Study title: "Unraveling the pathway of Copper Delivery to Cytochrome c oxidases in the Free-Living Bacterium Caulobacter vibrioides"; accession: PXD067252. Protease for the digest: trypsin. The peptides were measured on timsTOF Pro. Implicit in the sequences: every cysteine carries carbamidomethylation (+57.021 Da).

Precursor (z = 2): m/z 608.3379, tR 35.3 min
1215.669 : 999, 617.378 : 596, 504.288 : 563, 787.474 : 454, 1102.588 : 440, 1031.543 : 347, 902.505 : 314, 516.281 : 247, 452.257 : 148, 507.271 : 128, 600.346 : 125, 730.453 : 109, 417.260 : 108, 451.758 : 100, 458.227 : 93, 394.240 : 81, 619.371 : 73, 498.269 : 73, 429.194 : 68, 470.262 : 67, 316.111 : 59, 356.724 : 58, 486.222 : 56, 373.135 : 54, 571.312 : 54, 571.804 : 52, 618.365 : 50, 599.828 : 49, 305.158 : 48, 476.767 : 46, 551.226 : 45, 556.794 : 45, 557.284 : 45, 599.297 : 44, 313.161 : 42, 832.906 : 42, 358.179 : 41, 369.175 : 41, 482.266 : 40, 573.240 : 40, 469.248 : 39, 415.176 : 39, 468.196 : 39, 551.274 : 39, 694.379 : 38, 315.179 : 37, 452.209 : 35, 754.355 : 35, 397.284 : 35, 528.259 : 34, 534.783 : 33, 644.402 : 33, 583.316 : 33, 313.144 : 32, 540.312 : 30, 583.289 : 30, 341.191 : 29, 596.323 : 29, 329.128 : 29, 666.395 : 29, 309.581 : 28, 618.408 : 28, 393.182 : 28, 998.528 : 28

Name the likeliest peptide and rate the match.
LAEDGLLSNKR, 0.99

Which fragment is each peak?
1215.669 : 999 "precursor", 617.378 : 596 "y_5", 504.288 : 563 "y_4", 787.474 : 454 "y_7", 1102.588 : 440 "y_10", 1031.543 : 347 "y_9", 902.505 : 314 "y_8", 516.281 : 247 "y_9(2+)", 452.257 : 148 "unknown", 507.271 : 128 "y_9-H2O(2+)", 600.346 : 125 "y_5-NH3", 730.453 : 109 "y_6", 417.260 : 108 "y_3", 451.758 : 100 "y_8(2+)", 458.227 : 93 "a_5", 394.240 : 81 "y_7(2+)", 619.371 : 73 "unknown", 498.269 : 73 "unknown", 429.194 : 68 "b_4", 470.262 : 67 "unknown", 316.111 : 59 "unknown", 356.724 : 58 "y_6-H2O(2+)", 486.222 : 56 "b_5", 373.135 : 54 "int AEDG", 571.312 : 54 "a_6", 571.804 : 52 "unknown", 618.365 : 50 "unknown", 599.828 : 49 "precursor-NH3(2+)", 305.158 : 48 "unknown", 476.767 : 46 "unknown", 551.226 : 45 "unknown", 556.794 : 45 "unknown", 557.284 : 45 "unknown", 599.297 : 44 "b_6", 313.161 : 42 "unknown", 832.906 : 42 "unknown", 358.179 : 41 "unknown", 369.175 : 41 "unknown", 482.266 : 40 "unknown", 573.240 : 40 "unknown", 469.248 : 39 "unknown", 415.176 : 39 "unknown", 468.196 : 39 "unknown", 551.274 : 39 "unknown", 694.379 : 38 "b_7-H2O", 315.179 : 37 "unknown", 452.209 : 35 "unknown", 754.355 : 35 "unknown", 397.284 : 35 "unknown", 528.259 : 34 "unknown", 534.783 : 33 "unknown", 644.402 : 33 "unknown", 583.316 : 33 "unknown", 313.144 : 32 "unknown", 540.312 : 30 "unknown", 583.289 : 30 "unknown", 341.191 : 29 "unknown", 596.323 : 29 "unknown", 329.128 : 29 "unknown", 666.395 : 29 "unknown", 309.581 : 28 "unknown", 618.408 : 28 "unknown", 393.182 : 28 "unknown", 998.528 : 28 "unknown"

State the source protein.
D-xylonolactone lactonase (xylC, Q9A9Z1), residues 171 to 181.

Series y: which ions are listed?
y3, y4, y5, y6, y7, y8, y9 and y10.